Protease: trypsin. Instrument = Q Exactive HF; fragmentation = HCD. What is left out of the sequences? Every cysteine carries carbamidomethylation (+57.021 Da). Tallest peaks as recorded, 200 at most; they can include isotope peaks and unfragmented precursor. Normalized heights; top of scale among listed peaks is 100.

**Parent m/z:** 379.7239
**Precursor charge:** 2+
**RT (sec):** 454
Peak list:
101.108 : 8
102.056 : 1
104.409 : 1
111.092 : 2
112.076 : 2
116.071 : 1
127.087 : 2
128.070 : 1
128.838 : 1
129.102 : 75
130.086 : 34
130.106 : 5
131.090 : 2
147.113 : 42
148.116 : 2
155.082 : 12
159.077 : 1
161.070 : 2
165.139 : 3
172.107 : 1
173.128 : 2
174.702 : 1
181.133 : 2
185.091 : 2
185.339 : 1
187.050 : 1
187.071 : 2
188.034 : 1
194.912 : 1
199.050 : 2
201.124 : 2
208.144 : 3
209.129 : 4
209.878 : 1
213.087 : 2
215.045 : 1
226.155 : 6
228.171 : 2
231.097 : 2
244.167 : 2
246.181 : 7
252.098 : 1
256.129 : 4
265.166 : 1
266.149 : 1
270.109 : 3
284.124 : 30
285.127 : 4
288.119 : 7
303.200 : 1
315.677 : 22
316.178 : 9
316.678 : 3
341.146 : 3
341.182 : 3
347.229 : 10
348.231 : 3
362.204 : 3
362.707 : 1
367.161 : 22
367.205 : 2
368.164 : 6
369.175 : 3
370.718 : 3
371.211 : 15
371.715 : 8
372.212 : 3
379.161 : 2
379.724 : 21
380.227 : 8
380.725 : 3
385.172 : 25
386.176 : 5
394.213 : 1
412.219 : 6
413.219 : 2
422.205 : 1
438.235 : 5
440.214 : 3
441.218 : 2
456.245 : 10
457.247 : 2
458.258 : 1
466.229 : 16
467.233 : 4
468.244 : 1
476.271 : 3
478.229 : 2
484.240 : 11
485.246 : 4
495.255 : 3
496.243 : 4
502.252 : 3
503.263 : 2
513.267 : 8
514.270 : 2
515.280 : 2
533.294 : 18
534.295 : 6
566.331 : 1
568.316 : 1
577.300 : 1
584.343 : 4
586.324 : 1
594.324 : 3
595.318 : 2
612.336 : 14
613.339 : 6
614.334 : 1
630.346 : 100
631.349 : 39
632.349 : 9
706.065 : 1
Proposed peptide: KPGETVK
Confidence: confident, 99%
Mass error: -0.2 ppm; Share of listed intensity explained: 82%; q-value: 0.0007; Order taken from the database: none
Peaks accounted for:
a1 101.108
Imm-E 102.056
internal PG-CO 127.087
y1-H2O 129.102
y1-NH3 130.086
y1-H2O isotope 130.106
y1-NH3 isotope 131.090
y1 147.113
y1 isotope 148.116
internal PG 155.082
internal GE-CO 159.077
internal TV-CO 173.128
internal GE 187.071
internal TV 201.124
b2-H2O 208.144
b2-NH3 209.129
internal ET-H2O 213.087
b2 226.155
y2-H2O 228.171
internal ET 231.097
y2 246.181
b3-H2O 265.166
b3-NH3 266.149
internal GET-H2O 270.109
internal PGE 284.124
internal PGE isotope 285.127
internal GET 288.119
y6++ 315.677
y6++ isotope 316.178
y6++ 2nd isotope 316.678
y3 347.229
y3 isotope 348.231
parent-H2O++ 370.718
parent-NH3++ 371.211
parent-NH3++ isotope 371.715
parent++ 379.724
parent++ isotope 380.227
parent++ 2nd isotope 380.725
internal PGET 385.172
internal PGET isotope 386.176
b4-H2O 394.213
b4 412.219
b4 isotope 413.219
y4-H2O 458.258
y4 476.271
internal PGETV 484.240
internal PGETV isotope 485.246
b5-H2O 495.255
b5-NH3 496.243
b5 513.267
b5 isotope 514.270
y5 533.294
y5 isotope 534.295
a6 584.343
b6-H2O 594.324
b6 612.336
b6 isotope 613.339
y6 630.346
y6 isotope 631.349
y6 2nd isotope 632.349